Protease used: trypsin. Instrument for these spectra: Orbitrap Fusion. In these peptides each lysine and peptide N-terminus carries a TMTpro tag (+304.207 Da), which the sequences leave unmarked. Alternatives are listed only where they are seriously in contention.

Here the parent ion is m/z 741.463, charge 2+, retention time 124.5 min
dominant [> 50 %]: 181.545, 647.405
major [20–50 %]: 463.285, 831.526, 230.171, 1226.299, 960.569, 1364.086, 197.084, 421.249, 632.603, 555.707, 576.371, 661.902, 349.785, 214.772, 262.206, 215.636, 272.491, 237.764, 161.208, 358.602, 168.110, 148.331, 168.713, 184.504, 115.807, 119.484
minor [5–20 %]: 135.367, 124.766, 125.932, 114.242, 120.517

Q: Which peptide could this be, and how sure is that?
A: ASIAALEAK
Estimated confidence: 0.99

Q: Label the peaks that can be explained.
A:
463.29	b2
576.37	b3
647.41	b4
831.53	b6
960.57	b7

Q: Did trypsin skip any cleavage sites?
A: No, none.

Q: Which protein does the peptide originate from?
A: Myosin-9 (Myh9, Q8VDD5), residues 1807 to 1815.

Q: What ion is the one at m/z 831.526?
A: mz=831.526; ion=b6; description=the first 6 residues (ASIAAL), charge 1+

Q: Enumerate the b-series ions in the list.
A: b2, b3, b4, b6 and b7.